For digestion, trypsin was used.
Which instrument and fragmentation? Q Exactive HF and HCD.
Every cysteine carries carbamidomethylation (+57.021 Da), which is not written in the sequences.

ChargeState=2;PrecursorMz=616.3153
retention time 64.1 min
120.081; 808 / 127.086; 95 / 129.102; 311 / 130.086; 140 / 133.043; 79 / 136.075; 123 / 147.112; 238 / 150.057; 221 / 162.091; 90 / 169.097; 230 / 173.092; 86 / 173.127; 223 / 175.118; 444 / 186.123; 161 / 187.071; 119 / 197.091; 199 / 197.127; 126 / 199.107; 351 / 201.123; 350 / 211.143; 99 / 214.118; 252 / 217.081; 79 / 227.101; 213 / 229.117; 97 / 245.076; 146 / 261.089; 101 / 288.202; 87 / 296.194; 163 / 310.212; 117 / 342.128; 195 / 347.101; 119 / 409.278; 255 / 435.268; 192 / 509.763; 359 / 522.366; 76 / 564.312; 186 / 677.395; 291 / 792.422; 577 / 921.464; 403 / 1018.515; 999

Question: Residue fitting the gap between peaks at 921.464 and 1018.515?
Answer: Delta = 97.051; match: proline (P) (residue mass 97.053).

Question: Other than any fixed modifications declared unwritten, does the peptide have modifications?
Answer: No modifications to list.

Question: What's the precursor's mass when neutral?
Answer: Applying (m/z − 1.00728) × 2 yields 1230.616 Da.

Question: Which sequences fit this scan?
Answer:
1. VNPEDLEFIR, 99%

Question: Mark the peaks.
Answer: y1 175.12 | y2 288.20 | y3 435.27 | y4 564.31 | y5 677.40 | y6 792.42 | y7 921.46 | y8 1018.52 | y8²⁺ 509.76 | b2 214.12 | b2-NH3 197.09 | a2 186.12 | internal PE-CO 199.11 | internal DL-CO 201.12 | internal ED-CO 217.08 | internal PE 227.10 | internal DL 229.12 | internal ED 245.08 | internal PED 342.13 | immonium F 120.08

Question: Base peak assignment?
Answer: m/z 1018.515 corresponds to y8, i.e. the last 8 residues (PEDLEFIR), charge 1+.

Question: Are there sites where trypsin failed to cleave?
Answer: No.

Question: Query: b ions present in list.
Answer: b2.